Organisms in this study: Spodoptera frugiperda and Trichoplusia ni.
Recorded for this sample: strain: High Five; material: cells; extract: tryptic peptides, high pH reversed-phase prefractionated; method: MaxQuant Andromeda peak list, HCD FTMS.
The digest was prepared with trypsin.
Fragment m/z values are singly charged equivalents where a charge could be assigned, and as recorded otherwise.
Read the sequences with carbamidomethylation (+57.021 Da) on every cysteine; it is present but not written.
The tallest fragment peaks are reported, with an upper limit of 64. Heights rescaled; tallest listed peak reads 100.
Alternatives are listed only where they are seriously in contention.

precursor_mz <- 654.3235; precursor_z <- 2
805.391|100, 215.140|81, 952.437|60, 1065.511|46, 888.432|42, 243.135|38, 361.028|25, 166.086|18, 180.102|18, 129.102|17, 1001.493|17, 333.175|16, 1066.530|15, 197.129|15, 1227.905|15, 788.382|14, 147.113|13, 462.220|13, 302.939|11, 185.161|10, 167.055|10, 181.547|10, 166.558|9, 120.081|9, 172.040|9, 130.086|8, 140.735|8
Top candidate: EIIM[+15.9949]TELEGEK - 0.99
Mods: oxidation on M4
Matched intensity: 69%
Cleavages seen: 6 of 10
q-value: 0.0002
Organism: Trichoplusia ni
Order taken from the database: E1-I2, T5-L7, G9-E10
Assigned peaks:
y1-H2O	129.10
y1-NH3	130.09
y1	147.11
a2	215.14
b2	243.14
y3	333.18
y4	462.22
y7-NH3	788.38
y7	805.39
y8-CH4SO	888.43
y8	952.44
y9	1065.51